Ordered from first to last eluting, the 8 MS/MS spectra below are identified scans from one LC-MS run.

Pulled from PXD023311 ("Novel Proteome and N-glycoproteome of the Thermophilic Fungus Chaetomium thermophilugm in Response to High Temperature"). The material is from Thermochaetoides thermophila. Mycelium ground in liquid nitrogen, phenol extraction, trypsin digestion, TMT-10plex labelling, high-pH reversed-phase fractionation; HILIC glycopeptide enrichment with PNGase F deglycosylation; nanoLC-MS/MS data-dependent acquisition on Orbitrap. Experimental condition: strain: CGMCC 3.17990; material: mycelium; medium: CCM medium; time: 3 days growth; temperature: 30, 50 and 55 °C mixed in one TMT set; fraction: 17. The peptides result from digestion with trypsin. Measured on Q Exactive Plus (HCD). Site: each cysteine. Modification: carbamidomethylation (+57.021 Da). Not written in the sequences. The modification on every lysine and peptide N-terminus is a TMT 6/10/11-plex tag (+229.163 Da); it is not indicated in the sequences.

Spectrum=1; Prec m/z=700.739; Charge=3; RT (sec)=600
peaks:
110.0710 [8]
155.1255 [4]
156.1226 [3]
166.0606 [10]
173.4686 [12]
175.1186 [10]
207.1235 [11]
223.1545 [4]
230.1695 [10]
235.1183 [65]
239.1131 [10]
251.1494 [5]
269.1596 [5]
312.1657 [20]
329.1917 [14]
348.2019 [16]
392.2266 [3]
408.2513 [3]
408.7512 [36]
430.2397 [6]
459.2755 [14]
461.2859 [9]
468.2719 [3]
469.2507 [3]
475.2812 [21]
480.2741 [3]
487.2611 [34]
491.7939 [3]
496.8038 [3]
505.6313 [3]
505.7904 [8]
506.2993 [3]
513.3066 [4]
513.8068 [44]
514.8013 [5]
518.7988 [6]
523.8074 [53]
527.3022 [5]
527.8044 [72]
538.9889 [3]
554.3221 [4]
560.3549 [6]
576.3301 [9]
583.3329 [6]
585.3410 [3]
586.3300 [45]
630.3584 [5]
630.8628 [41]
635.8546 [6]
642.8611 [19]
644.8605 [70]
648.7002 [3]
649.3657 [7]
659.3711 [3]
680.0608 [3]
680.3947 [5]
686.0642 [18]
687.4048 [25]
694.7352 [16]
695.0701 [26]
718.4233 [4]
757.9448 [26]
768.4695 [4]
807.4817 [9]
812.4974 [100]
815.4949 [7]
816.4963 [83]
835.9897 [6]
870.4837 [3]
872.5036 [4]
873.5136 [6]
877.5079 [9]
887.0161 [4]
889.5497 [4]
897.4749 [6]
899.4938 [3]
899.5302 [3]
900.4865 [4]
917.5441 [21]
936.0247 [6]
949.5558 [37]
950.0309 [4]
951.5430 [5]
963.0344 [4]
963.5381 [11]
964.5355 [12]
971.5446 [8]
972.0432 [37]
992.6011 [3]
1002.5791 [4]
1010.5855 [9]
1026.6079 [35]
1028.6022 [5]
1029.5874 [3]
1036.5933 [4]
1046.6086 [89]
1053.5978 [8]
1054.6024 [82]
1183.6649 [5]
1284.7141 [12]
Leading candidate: NKDTHPHIIVGTPGR (high)
Modifications: only the fixed ones; Backbone bonds with an ion: 10 of 14; Order not fixed by the main ion series: N1-D3, P13-G14
Fragment annotation:
- y1, 175.1186
- y3, 329.1917
- y4, 430.2397
- y5, 487.2611
- y6, 586.3300
- y8, 812.4974
- y9, 949.5558
- y9++, 475.2812
- y10, 1046.6086
- y10++, 523.8074
- y11, 1183.6649
- y12, 1284.7141
- y12++, 642.8611
- b3, 816.4963
- b3++, 408.7512
- b4, 917.5441
- b4++, 459.2755
- b5, 1054.6024
- b5++, 527.8044
- b6++, 576.3301
- b7++, 644.8605
- b9++, 757.9448
- b10++, 807.4817
- b11++, 835.9897
- y3-NH3, 312.1657
- y5-H2O, 469.2507
- y10-H2O, 1028.6022
- y10-NH3, 1029.5874
- y10-H2O++, 514.8013
- y11-H2O++, 583.3329
- y14-NH3++, 870.4837
- b4-H2O, 899.5302
- b5-H2O, 1036.5933
- b5-H2O++, 518.7988
- b7-H2O++, 635.8546
- b12-H2O++, 877.5079
- a4, 889.5497
- a5, 1026.6079
- precursor-H2O+++, 694.7352
- precursor-NH3+++, 695.0701
- internal-HP-CO, 207.1235
- internal-HI-CO, 223.1545
- internal-HP, 235.1183
- internal-TH, 239.1131
- internal-HI, 251.1494
- internal-PHI, 348.2019
- internal-PHII, 461.2859
- internal-PHIIV, 560.3549
- H immonium, 110.0710
- whole tag, 230.1695

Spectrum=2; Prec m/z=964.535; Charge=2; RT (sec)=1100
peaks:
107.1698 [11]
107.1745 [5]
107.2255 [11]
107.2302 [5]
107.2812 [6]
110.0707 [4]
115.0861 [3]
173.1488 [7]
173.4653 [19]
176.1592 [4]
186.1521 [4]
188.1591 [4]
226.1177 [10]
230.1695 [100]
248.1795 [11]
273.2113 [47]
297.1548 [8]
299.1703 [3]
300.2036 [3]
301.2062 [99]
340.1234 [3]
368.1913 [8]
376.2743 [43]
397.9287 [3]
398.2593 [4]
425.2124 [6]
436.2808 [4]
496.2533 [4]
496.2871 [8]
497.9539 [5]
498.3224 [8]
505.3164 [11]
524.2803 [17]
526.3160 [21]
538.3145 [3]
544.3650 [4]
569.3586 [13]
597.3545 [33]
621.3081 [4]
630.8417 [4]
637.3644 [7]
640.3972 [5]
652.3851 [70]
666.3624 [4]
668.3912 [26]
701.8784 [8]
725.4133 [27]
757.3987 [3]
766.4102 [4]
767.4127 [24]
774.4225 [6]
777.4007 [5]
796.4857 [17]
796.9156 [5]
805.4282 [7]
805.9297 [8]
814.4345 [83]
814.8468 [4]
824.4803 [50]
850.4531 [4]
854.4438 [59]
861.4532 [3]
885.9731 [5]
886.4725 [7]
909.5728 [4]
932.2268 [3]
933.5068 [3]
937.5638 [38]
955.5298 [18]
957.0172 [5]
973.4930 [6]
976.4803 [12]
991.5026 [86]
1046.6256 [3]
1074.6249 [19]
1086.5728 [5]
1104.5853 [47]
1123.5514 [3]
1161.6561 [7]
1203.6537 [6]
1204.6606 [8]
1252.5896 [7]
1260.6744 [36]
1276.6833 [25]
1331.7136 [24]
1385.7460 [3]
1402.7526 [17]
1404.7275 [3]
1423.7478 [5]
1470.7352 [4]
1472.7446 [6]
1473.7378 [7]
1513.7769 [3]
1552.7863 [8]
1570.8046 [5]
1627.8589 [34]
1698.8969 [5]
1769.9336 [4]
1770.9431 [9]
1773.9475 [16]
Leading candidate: APQAAGVIHSDFEK (high)
Modifications: only the fixed ones; Backbone bonds with an ion: 13 of 13; Order not fixed by the main ion series: none
Fragment annotation:
- y1, 376.2743
- y2, 505.3164
- y3, 652.3851
- y4, 767.4127
- y5, 854.4438
- y6, 991.5026
- y7, 1104.5853
- y8, 1203.6537
- y9, 1260.6744
- y9++, 630.8417
- y10, 1331.7136
- y10++, 666.3624
- y11, 1402.7526
- y11++, 701.8784
- y13, 1627.8589
- y13++, 814.4345
- b1, 301.2062
- b2, 398.2593
- b3, 526.3160
- b4, 597.3545
- b5, 668.3912
- b6, 725.4133
- b7, 824.4803
- b8, 937.5638
- b9, 1074.6249
- b10, 1161.6561
- b11, 1276.6833
- b12, 1423.7478
- b13, 1552.7863
- y6-H2O, 973.4930
- y7-H2O, 1086.5728
- y12-NH3, 1513.7769
- y12-NH3++, 757.3987
- y13-H2O++, 805.4282
- a1, 273.2113
- a3, 498.3224
- a4, 569.3586
- a5, 640.3972
- a7, 796.4857
- a8, 909.5728
- a9, 1046.6256
- precursor-H2O++, 955.5298
- internal-PQ, 226.1177
- internal-PQA, 297.1548
- internal-AAGV, 299.1703
- internal-HSD, 340.1234
- internal-PQAA, 368.1913
- internal-PQAAG, 425.2124
- internal-PQAAGV, 524.2803
- H immonium, 110.0707
- whole tag, 230.1695
- y13-H2O++ iso1, 805.9297
- y8 iso1, 1204.6606

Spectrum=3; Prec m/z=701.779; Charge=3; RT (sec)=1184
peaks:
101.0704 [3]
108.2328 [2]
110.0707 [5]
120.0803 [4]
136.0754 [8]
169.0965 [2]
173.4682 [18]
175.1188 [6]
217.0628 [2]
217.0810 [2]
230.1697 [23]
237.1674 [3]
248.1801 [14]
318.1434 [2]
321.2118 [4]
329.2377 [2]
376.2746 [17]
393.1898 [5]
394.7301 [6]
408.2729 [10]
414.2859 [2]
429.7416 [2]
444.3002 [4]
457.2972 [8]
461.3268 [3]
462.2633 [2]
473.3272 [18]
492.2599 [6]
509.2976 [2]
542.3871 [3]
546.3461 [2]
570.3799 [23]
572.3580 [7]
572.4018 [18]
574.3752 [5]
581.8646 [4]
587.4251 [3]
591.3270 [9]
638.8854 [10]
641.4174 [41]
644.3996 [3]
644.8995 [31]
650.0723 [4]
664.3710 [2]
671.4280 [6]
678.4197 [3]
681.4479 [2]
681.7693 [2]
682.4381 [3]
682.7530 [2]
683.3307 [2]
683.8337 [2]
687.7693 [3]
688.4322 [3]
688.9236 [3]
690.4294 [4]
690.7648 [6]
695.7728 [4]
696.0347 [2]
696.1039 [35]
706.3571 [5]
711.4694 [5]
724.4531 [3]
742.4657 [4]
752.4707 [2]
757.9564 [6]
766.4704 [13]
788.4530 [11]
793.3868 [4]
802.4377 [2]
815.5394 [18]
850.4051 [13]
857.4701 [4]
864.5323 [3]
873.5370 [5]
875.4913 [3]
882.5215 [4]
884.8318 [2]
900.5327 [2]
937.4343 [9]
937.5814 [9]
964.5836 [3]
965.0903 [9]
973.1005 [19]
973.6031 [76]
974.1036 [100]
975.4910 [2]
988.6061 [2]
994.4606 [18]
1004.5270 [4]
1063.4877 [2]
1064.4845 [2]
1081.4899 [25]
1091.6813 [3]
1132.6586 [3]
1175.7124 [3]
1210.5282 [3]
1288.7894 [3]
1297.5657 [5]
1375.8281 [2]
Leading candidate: KLDLYANVRPVK (high)
Modifications: only the fixed ones; Backbone bonds with an ion: 9 of 11; Order not fixed by the main ion series: L2-D3, P10-V11
Fragment annotation:
- y1, 376.2746
- y3, 572.4018
- y5++, 414.2859
- y8, 1175.7124
- y9, 1288.7894
- y9++, 644.8995
- b1, 587.4251
- b3, 815.5394
- b3++, 408.2729
- b5, 1091.6813
- b5++, 546.3461
- b6++, 581.8646
- b7++, 638.8854
- b8, 1375.8281
- b9++, 766.4704
- b11++, 864.5323
- y4-NH3, 711.4694
- b9-NH3++, 757.9564
- precursor-H2O+++, 695.7728
- precursor-NH3+++, 696.1039
- Y immonium, 136.0754
- whole tag, 230.1697

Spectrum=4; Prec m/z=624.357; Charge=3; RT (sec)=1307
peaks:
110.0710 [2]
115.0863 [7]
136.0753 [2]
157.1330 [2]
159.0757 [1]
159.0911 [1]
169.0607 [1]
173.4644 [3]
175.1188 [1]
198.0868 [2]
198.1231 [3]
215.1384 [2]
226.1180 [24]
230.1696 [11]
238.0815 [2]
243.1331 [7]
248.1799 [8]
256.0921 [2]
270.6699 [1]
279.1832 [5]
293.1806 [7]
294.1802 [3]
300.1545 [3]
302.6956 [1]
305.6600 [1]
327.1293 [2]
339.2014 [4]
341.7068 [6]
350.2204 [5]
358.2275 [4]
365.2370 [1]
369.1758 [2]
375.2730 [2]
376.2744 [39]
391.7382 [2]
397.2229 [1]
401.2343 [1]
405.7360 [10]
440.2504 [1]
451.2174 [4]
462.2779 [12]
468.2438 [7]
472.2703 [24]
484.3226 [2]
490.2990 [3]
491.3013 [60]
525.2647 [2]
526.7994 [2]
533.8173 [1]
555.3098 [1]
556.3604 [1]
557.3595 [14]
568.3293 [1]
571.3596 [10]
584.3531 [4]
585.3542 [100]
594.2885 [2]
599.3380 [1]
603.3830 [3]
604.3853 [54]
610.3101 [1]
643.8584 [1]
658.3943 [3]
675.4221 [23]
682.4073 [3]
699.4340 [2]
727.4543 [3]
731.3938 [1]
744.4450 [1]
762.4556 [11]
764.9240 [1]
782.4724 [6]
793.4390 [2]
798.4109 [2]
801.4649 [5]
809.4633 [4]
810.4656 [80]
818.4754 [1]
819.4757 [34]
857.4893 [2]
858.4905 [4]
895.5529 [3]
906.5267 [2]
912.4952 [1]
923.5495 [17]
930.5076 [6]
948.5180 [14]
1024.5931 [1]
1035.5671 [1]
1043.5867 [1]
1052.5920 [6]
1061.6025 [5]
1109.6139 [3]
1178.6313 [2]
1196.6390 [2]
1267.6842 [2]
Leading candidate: QNLPQLEGSAIDK (high)
Modifications: only the fixed ones; Backbone bonds with an ion: 12 of 12; Order not fixed by the main ion series: none
Fragment annotation:
- y1, 376.2744
- y2, 491.3013
- y3, 604.3853
- y3++, 302.6956
- y4, 675.4221
- y5, 762.4556
- y6, 819.4757
- y7, 948.5180
- y8, 1061.6025
- y10++, 643.8584
- b1, 358.2275
- b2, 472.2703
- b3, 585.3542
- b4, 682.4073
- b5, 810.4656
- b6, 923.5495
- b7, 1052.5920
- b8, 1109.6139
- b9, 1196.6390
- b10, 1267.6842
- y3-NH3++, 294.1802
- y4-NH3, 658.3943
- y5-H2O, 744.4450
- y6-H2O, 801.4649
- y6-H2O++, 401.2343
- y7-H2O, 930.5076
- y8-H2O, 1043.5867
- b3-NH3, 568.3293
- b5-NH3, 793.4390
- b6-NH3, 906.5267
- b7-NH3, 1035.5671
- b9-H2O, 1178.6313
- a3, 557.3595
- a5, 782.4724
- a6, 895.5529
- a7, 1024.5931
- internal-SA, 159.0757
- internal-PQ-CO, 198.1231
- internal-LE-CO, 215.1384
- internal-PQ, 226.1180
- internal-LE, 243.1331
- internal-LEG, 300.1545
- internal-LPQ, 339.2014
- internal-PQLE, 468.2438
- internal-PQLEG, 525.2647
- whole tag, 230.1696

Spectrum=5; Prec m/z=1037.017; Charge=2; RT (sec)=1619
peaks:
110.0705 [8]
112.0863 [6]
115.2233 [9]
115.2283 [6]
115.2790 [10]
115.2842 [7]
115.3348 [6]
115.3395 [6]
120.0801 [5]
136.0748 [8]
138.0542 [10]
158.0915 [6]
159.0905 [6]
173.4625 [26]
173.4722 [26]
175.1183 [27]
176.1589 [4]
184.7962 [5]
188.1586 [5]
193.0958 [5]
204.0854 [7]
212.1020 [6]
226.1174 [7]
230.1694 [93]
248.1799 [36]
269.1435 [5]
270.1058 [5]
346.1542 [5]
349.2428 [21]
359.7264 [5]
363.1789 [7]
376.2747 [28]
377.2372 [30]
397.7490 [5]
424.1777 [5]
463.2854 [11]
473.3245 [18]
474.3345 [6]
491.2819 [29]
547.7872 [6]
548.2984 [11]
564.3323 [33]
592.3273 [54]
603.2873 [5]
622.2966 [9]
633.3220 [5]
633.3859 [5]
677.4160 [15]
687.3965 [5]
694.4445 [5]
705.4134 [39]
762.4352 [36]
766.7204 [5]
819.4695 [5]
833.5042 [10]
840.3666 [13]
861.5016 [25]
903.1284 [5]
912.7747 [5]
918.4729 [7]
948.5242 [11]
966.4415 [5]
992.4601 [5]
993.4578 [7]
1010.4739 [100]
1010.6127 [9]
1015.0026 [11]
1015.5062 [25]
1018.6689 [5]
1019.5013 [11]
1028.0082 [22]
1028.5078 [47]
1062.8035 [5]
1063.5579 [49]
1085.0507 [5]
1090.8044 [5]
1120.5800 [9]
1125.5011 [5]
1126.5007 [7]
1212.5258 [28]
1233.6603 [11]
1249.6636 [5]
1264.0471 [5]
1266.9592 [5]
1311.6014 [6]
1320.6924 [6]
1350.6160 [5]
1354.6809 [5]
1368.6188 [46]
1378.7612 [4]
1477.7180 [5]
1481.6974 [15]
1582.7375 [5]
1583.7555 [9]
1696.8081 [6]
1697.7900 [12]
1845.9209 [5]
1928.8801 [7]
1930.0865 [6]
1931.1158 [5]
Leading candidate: FNTIGVSDGISMGTTGMR (high)
Modifications: only the fixed ones; Backbone bonds with an ion: 14 of 17; Order not fixed by the main ion series: G13-T15, G16-M17
Fragment annotation:
- y1, 175.1183
- y3, 363.1789
- y6, 622.2966
- y8, 840.3666
- y10, 1010.4739
- y11, 1125.5011
- y12, 1212.5258
- y13, 1311.6014
- y14, 1368.6188
- y15, 1481.6974
- y16, 1582.7375
- y17, 1696.8081
- b1, 377.2372
- b2, 491.2819
- b3, 592.3273
- b4, 705.4134
- b5, 762.4352
- b6, 861.5016
- b7, 948.5242
- b8, 1063.5579
- b9, 1120.5800
- b10, 1233.6603
- b11, 1320.6924
- y1-NH3, 158.0915
- y3-NH3, 346.1542
- y10-H2O, 992.4601
- y10-NH3, 993.4578
- y14-H2O, 1350.6160
- b4-H2O, 687.3965
- a1, 349.2428
- a2, 463.2854
- a3, 564.3323
- a4, 677.4160
- a6, 833.5042
- precursor-H2O++, 1028.0082
- precursor-NH3++, 1028.5078
- R-NH3 immonium, 112.0863
- F immonium, 120.0801
- whole tag, 230.1694
- y11 iso1, 1126.5007

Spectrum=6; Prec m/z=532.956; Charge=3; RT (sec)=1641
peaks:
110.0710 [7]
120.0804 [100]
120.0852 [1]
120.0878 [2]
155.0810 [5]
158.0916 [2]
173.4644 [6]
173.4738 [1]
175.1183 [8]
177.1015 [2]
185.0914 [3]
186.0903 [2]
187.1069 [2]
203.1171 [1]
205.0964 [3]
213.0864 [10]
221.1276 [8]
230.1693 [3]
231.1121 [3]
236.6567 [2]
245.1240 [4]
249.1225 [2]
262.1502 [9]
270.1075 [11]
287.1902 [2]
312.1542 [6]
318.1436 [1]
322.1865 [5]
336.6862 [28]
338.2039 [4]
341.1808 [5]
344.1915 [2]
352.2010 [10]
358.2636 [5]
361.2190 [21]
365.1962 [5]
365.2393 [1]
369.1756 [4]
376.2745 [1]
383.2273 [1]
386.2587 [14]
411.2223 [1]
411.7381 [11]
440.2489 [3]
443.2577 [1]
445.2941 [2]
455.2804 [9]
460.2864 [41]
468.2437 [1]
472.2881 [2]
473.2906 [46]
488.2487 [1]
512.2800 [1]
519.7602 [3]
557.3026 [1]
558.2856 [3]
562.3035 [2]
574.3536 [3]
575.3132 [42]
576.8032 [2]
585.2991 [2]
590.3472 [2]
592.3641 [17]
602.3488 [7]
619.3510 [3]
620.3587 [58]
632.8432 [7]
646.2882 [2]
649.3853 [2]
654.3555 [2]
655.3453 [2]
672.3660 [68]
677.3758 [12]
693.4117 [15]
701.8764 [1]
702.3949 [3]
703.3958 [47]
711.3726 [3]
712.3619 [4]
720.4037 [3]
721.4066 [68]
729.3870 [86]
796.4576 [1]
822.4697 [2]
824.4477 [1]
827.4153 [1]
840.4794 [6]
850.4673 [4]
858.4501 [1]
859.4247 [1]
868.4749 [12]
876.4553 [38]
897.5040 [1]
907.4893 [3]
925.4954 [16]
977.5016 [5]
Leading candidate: GVSFTFGPDVVSR (high)
Modifications: only the fixed ones; Backbone bonds with an ion: 12 of 12; Order not fixed by the main ion series: none
Fragment annotation:
- y1, 175.1183
- y2, 262.1502
- y3, 361.2190
- y4, 460.2864
- y5, 575.3132
- y6, 672.3660
- y6++, 336.6862
- y7, 729.3870
- y7++, 365.1962
- y8, 876.4553
- y9, 977.5016
- b1, 287.1902
- b2, 386.2587
- b3, 473.2906
- b4, 620.3587
- b5, 721.4066
- b6, 868.4749
- b7, 925.4954
- y1-NH3, 158.0916
- y2-NH3, 245.1240
- y3-NH3, 344.1915
- y4-NH3, 443.2577
- y5-H2O, 557.3026
- y5-NH3, 558.2856
- y6-H2O, 654.3555
- y6-NH3, 655.3453
- y7-H2O, 711.3726
- y7-NH3, 712.3619
- y8-H2O, 858.4501
- y8-NH3, 859.4247
- b3-H2O, 455.2804
- b4-H2O, 602.3488
- b5-H2O, 703.3958
- b6-H2O, 850.4673
- b7-H2O, 907.4893
- a2, 358.2636
- a3, 445.2941
- a4, 592.3641
- a5, 693.4117
- a6, 840.4794
- a7, 897.5040
- internal-GP, 155.0810
- internal-FG-CO, 177.1015
- internal-PD-CO, 185.0914
- internal-VS, 187.1069
- internal-FG, 205.0964
- internal-PD, 213.0864
- internal-FT-CO, 221.1276
- internal-FT-H2O, 231.1121
- internal-FT, 249.1225
- internal-GPD, 270.1075
- internal-PDV, 312.1542
- internal-GPDV, 369.1756
- internal-PDVV, 411.2223
- F immonium, 120.0804
- whole tag, 230.1693

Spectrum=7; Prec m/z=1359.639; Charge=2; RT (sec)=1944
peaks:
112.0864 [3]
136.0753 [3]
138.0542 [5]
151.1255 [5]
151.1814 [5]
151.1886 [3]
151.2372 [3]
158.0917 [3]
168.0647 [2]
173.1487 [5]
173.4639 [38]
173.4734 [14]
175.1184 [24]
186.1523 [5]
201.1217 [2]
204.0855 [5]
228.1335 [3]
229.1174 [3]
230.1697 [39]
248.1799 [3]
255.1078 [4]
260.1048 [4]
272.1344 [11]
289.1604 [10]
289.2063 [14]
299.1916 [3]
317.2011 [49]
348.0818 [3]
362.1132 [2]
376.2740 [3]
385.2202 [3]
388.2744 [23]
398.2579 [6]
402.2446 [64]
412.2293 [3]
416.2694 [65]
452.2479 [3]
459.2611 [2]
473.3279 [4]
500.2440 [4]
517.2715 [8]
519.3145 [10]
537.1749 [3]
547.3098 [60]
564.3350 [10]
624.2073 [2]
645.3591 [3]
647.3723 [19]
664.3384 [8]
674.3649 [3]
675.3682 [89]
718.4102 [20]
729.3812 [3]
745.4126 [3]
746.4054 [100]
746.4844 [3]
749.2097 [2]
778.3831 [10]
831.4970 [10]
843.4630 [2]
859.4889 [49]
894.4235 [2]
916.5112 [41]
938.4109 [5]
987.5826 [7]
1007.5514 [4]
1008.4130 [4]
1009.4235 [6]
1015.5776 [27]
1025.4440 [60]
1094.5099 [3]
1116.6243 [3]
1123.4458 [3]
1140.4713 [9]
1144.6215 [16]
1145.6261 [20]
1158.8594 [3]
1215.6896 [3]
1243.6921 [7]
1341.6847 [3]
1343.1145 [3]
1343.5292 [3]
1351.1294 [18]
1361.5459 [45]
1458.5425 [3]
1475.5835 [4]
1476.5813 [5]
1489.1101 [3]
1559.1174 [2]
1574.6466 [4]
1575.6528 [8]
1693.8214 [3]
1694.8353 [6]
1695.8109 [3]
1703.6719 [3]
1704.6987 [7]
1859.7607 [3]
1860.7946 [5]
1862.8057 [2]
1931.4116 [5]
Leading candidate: SVMQALGVEVDGYDSCNFDINR (high)
Modifications: only the fixed ones; Backbone bonds with an ion: 19 of 21; Order not fixed by the main ion series: D11-Y13
Fragment annotation:
- y1, 175.1184
- y2, 289.1604
- y3, 402.2446
- y4, 517.2715
- y5, 664.3384
- y6, 778.3831
- y7, 938.4109
- y8, 1025.4440
- y9, 1140.4713
- y12, 1475.5835
- y13, 1574.6466
- b1, 317.2011
- b2, 416.2694
- b3, 547.3098
- b4, 675.3682
- b5, 746.4054
- b6, 859.4889
- b7, 916.5112
- b8, 1015.5776
- b9, 1144.6215
- b10, 1243.6921
- b14, 1693.8214
- y1-NH3, 158.0917
- y2-NH3, 272.1344
- y3-NH3, 385.2202
- y4-NH3, 500.2440
- y8-NH3, 1008.4130
- y9-NH3, 1123.4458
- y11-NH3, 1343.5292
- y12-NH3, 1458.5425
- b2-H2O, 398.2579
- b5-NH3, 729.3812
- b11-NH3, 1341.6847
- a1, 289.2063
- a2, 388.2744
- a3, 519.3145
- a4, 647.3723
- a5, 718.4102
- a6, 831.4970
- a8, 987.5826
- a9, 1116.6243
- a10, 1215.6896
- precursor-NH3++, 1351.1294
- internal-VE-CO, 201.1217
- internal-IN, 228.1335
- internal-VE, 229.1174
- internal-MQ, 260.1048
- internal-SCN, 362.1132
- internal-CNFD, 537.1749
- R-NH3 immonium, 112.0864
- Y immonium, 136.0753
- whole tag, 230.1697
- b9 iso1, 1145.6261
- y12 iso1, 1476.5813
- b14 iso1, 1694.8353

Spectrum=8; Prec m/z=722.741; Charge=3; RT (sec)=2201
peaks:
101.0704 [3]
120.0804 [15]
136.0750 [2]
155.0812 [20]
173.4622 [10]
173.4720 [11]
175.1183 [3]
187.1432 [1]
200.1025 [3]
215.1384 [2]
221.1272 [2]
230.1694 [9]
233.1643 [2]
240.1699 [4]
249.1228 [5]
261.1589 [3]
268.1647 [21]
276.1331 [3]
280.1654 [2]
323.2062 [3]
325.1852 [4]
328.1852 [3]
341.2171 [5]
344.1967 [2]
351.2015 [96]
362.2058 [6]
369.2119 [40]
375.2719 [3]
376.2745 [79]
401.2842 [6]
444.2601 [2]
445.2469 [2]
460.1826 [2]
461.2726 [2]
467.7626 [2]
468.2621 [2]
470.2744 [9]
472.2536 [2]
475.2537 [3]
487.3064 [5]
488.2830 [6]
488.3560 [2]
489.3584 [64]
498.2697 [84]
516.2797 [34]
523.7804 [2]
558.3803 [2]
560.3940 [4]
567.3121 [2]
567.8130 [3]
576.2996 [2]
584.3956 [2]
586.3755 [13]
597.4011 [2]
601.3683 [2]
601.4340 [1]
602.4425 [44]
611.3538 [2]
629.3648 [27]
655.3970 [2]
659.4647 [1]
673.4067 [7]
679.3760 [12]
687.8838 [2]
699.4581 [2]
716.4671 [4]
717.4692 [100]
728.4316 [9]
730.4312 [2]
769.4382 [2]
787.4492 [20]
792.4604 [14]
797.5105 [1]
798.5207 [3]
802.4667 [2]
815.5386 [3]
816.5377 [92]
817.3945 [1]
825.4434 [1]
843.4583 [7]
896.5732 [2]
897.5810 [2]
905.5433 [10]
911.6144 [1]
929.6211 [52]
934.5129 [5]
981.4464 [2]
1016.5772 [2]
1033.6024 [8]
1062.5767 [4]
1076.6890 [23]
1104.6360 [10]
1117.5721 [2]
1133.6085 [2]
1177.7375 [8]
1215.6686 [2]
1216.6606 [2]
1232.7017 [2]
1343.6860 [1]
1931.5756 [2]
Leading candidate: SIGVSNFQAQLLYDLLR (fairly high)
Modifications: only the fixed ones; Backbone bonds with an ion: 12 of 16; Order not fixed by the main ion series: S1-G3, Y13-D14
Fragment annotation:
- y1, 175.1183
- y3, 401.2842
- y5, 679.3760
- y6, 792.4604
- y7, 905.5433
- y8, 1033.6024
- y9, 1104.6360
- y10, 1232.7017
- b3, 487.3064
- b4, 586.3755
- b5, 673.4067
- b6, 787.4492
- b7, 934.5129
- b8, 1062.5767
- b9, 1133.6085
- y8-NH3, 1016.5772
- y10-NH3, 1215.6686
- b5-H2O, 655.3970
- b6-H2O, 769.4382
- a4, 558.3803
- Q immonium, 101.0704
- F immonium, 120.0804
- Y immonium, 136.0750
- whole tag, 230.1694